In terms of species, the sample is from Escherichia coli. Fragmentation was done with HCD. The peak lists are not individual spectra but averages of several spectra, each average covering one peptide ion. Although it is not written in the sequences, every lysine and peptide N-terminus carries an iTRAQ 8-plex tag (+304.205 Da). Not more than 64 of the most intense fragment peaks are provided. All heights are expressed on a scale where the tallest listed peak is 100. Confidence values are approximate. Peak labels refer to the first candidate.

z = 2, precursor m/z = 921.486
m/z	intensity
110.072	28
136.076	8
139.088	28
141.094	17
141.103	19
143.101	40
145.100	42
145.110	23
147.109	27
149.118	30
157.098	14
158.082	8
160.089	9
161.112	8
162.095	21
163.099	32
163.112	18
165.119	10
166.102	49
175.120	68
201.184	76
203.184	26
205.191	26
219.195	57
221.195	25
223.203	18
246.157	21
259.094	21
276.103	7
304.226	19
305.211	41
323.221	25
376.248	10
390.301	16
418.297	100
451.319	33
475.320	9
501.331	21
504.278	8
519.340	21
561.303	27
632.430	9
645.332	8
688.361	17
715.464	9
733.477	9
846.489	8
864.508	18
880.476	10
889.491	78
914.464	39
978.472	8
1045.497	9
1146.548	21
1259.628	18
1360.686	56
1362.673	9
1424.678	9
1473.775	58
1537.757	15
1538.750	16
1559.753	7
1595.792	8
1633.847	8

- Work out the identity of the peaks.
  175.120: y1; 504.278: y4; 978.472: y8; 1424.678: y12; 418.297: b1; 519.340: b2; 632.430: b3; 733.477: b4; 864.508: b5; 688.361: y6-CH4SO; 914.464: y8-CH4SO; 1045.497: y9-CH4SO; 1146.548: y10-CH4SO; 1259.628: y11-CH4SO; 1360.686: y12-CH4SO; 501.331: b2-H2O; 715.464: b4-H2O; 846.489: b5-H2O; 390.301: a1; 889.491: p-CH4SO^2; 305.211: tag ion

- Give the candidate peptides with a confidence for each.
  LTLTMPETM(ox)SIER
ID confidence: 98%

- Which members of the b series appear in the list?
  b1, b2, b3, b4 and b5.